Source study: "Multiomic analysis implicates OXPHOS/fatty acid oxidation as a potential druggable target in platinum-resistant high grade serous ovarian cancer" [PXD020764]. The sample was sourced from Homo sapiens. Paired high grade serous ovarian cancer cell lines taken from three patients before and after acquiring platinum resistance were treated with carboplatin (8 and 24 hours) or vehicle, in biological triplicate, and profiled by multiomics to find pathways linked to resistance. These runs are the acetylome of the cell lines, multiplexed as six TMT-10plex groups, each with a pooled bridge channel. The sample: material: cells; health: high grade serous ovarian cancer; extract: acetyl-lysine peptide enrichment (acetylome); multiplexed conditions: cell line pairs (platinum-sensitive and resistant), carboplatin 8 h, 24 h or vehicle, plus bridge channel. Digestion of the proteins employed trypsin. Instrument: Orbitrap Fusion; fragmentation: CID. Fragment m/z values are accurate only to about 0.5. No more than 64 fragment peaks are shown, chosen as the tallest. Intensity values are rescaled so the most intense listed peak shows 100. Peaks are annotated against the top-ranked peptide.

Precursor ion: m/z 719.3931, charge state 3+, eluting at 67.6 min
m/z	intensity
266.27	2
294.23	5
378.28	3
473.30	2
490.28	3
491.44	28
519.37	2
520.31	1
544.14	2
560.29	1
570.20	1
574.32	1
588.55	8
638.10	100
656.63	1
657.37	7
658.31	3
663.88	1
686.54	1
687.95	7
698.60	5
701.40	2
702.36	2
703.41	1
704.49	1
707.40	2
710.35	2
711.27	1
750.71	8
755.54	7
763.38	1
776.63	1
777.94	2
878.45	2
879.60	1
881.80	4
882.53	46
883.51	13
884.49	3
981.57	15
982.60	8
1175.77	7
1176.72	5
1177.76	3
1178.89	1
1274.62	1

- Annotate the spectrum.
    294.23 y5^2+
  755.54 y7
  378.28 y7^2+
  981.57 y9
  491.44 y9^2+
  638.10 y12^2+
  750.71 y14^2+
  657.37 b4
  882.53 b6
  1175.77 b9
  588.55 b9^2+
  701.40 b11^2+
  883.51 b6 13C
  1176.72 b9 13C

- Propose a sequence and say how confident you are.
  {"(tmt)-ANELPQPPVPEPANAGK(ac)R": 0.99}

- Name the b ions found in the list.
  b4, b6, b9 and b11.